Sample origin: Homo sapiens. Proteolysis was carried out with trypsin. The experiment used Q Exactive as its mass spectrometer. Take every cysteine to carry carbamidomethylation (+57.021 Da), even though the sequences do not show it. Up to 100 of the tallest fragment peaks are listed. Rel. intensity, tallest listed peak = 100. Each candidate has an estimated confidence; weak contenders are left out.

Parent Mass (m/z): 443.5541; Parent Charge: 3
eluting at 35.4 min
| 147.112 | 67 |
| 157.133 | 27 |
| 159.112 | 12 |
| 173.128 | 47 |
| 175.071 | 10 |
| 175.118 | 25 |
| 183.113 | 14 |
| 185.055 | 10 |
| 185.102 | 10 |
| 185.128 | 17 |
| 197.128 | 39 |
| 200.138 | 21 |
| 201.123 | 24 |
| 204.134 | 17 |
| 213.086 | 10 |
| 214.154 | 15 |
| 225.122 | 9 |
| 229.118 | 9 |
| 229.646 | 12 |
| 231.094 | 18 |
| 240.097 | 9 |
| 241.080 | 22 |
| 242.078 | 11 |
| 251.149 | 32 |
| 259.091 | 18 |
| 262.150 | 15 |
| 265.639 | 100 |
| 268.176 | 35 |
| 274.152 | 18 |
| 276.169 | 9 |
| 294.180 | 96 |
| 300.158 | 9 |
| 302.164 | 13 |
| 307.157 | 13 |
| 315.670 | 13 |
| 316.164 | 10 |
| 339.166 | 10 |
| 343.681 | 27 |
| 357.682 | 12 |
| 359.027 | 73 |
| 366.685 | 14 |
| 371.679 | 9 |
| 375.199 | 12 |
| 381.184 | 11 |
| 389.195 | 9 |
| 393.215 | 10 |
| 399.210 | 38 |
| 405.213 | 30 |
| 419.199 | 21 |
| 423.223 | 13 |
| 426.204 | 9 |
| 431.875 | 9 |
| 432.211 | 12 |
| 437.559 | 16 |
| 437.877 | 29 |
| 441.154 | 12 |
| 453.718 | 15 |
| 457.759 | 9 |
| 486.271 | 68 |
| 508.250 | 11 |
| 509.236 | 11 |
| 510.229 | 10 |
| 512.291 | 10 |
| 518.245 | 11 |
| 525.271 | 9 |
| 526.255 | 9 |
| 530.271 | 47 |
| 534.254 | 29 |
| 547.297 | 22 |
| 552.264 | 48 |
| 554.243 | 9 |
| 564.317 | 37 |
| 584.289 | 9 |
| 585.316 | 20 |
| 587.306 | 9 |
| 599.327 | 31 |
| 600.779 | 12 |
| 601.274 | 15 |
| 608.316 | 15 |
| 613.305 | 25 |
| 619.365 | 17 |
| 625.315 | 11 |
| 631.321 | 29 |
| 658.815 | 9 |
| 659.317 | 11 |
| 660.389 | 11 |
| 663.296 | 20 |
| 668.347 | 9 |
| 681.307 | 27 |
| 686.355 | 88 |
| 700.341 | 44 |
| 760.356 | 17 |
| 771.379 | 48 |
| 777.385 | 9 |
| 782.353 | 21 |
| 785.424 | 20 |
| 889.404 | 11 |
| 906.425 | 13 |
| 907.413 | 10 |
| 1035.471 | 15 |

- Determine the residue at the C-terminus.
  Lysine [K].

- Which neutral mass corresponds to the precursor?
  1327.640 Da, the result of (m/z minus 1.00728) times 3.

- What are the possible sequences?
  1. KRFDTEEEFK, probability 0.99

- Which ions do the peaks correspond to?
  147.112 y1, 294.180 y2, 423.223 y3, 552.264 y4, 681.307 y5, 782.353 y6, 600.779 y9(2+), 547.297 b4, 274.152 b4(2+), 777.385 b6, 389.195 b6(2+), 906.425 b7, 453.718 b7(2+), 1035.471 b8, 276.169 y2-18, 405.213 y3-18, 534.254 y4-18, 663.296 y5-18, 268.176 b2-17, 530.271 b4-17, 265.639 b4-17(2+), 631.321 b5-17, 315.670 b5-18(2+), 316.164 b5-17(2+), 760.356 b6-17, 889.404 b7-17, 509.236 b8-18(2+), 437.877 p-17(3+), 419.199 internal RFD